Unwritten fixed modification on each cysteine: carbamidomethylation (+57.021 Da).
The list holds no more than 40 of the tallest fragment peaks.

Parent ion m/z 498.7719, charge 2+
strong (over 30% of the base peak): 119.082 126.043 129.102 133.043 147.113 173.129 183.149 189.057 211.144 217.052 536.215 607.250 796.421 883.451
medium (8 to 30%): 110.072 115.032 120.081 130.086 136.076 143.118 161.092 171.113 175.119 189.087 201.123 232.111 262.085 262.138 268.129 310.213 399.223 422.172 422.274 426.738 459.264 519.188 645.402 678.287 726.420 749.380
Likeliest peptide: LSGTTDFKK, very strong, 98%
PTMs: none
Explained intensity: 33%
Cleavages seen: 4 of 8
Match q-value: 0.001
Measured neutral mass: 995.529 Da
Annotated peaks: F immonium = 120.081, y(1)-H2O = 129.102, y(1)-NH3 = 130.086, y(1) = 147.113, a(2) = 173.129, b(2) = 201.123, y(3) = 422.274, y(7) = 796.421, y(8) = 883.451

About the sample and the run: The peptides come from proteins digested with trypsin. The software merged each recognised isotope cluster into one peak at charge 1.